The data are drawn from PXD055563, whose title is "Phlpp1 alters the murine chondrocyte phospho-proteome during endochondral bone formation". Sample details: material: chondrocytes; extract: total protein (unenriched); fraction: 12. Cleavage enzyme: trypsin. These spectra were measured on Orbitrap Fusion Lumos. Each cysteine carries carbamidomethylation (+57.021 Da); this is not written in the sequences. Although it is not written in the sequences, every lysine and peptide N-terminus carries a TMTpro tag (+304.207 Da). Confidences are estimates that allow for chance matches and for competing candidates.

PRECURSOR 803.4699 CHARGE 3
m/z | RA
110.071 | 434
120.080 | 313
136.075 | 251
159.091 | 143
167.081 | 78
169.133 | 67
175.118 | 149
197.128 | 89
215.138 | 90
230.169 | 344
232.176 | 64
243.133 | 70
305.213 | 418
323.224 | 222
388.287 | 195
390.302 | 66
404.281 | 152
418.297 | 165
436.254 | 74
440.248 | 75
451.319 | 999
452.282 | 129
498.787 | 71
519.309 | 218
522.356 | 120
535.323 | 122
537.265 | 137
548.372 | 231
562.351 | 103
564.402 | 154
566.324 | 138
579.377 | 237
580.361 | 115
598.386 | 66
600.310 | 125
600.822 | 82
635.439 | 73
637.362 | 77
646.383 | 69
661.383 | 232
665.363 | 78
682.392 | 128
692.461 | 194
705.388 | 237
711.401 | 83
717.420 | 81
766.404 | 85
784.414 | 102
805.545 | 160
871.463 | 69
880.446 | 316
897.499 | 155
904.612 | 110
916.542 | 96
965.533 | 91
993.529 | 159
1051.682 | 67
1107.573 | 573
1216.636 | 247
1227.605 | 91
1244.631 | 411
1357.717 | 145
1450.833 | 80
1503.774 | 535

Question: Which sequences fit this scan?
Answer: FNADQLNHLFVLIQK
Confidence: 0.99
Alternative assignments: none found

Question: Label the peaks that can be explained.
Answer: 451.32 -> y1+, 579.38 -> y2+, 692.46 -> y3+, 805.55 -> y4+, 904.61 -> y5+, 1051.68 -> y6+, 452.28 -> b1+, 566.32 -> b2+, 637.36 -> b3+, 880.45 -> b5+, 993.53 -> b6+, 1107.57 -> b7+, 1244.63 -> b8+, 1357.72 -> b9+, 562.35 -> y2-NH3+, 1227.61 -> b8-NH3+, 965.53 -> a6+, 1216.64 -> a8+, 110.07 -> immonium H, 120.08 -> immonium F, 305.21 -> tag ion